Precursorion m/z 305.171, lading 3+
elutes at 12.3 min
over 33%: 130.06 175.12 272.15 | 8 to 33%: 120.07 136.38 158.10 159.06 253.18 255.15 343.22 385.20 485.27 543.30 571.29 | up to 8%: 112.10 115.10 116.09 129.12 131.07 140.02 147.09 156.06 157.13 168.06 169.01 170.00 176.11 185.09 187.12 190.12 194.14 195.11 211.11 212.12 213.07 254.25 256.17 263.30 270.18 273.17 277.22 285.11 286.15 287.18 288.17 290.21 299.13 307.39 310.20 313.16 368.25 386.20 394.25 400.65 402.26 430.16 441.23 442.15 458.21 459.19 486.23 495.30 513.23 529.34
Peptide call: LRDWAPR (fairly high, 90%)
Modified residues: none
Chemical formula: C41H64N14O10
Backbone bonds with an ion: 5 of 6
Neutral mass: 912.491 Da
Interpreted peaks: y1-NH3 (158.10) | imm(W) (159.06) | y1 (175.12) | b2-NH3 (253.18) | y2-NH3 (255.15) | b2 (270.18) | y2 (272.15) | y3 (343.22) | b3 (385.20) | b3 isotope (386.20) | y4 (529.34) | a4 (543.30) | b4 (571.29)

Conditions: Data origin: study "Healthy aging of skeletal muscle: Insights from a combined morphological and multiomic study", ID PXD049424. Sample organism: Homo sapiens. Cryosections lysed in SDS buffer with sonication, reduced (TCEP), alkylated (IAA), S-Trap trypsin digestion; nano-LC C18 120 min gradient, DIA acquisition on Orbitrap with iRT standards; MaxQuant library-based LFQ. Experimental condition: material: skeletal muscle biopsy; clinical group: healthy (no neuromuscular disorder); extract: whole tissue protein lysate, tryptic digest. The protease used was trypsin. Fragmentation was carried out by HCD, with Orbitrap Fusion Lumos as the instrument. Fragment masses are of low resolution, good to about 0.5 m/z.